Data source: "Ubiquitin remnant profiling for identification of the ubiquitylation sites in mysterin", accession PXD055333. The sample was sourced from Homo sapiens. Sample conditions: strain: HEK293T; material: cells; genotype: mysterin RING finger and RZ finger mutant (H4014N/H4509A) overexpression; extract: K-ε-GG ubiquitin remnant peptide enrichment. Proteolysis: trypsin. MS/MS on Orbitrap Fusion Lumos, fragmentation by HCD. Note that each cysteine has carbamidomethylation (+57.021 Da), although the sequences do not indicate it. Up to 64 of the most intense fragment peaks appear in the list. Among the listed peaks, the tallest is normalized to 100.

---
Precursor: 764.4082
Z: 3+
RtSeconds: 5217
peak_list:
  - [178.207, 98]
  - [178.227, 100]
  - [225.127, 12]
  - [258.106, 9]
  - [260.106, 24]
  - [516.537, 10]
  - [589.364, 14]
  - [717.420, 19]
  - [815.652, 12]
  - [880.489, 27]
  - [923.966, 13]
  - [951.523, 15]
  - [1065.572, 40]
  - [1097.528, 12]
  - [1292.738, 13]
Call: MQLQQELELLNAYQSK[+114.0429]IK
P(correct): 0.90
Alternatives: n/a
Monoisotopic mass: 2290.1991 Da
Mass error: +1.6 ppm
Intensity explained: 33%
Backbone bonds with an ion: 6 of 17
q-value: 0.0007
Precursor neutral mass: 2290.203 Da
Explained peaks:
260.106	b2
589.364	y4
717.420	y5
880.489	y6
951.523	y7
1065.572	y8